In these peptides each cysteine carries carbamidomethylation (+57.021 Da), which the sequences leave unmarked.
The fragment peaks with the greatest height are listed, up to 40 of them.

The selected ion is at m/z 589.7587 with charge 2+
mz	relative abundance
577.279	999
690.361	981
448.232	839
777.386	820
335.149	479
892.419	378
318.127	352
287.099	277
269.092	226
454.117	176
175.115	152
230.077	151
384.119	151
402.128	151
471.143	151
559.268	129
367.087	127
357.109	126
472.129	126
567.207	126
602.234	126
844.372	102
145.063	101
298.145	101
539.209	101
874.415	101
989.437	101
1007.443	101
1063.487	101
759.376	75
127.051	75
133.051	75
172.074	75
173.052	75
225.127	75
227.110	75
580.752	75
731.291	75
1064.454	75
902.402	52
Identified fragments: 577.279 y4, 690.361 y5, 448.232 y3, 777.386 y6, 335.149 y2, 892.419 y7, 318.127 y2-NH3, 287.099 b3, 269.092 b3-H2O, 175.115 y1, 230.077 int. ND, 384.119 b4-H2O, 402.128 b4, 471.143 b5-H2O, 559.268 y4-H2O, 472.129 b5-NH3, 602.234 b6, 844.372 b8, 145.063 a2, 874.415 y7-H2O, 989.437 y8-NH3, 1063.487 y9, 759.376 y6-H2O, 580.752 precursor-H2O++, 731.291 b7
Candidate: N[Deamidated]GNDSLEICR
Match confidence: more likely than not
Also possible: NGN[Deamidated]DSLEICR - less likely
Precursor neutral mass: 1177.503 Da

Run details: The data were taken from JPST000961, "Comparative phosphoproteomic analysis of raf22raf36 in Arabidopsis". Taxonomy: Arabidopsis thaliana. Protein cleavage by trypsin. MS used: TripleTOF 5600.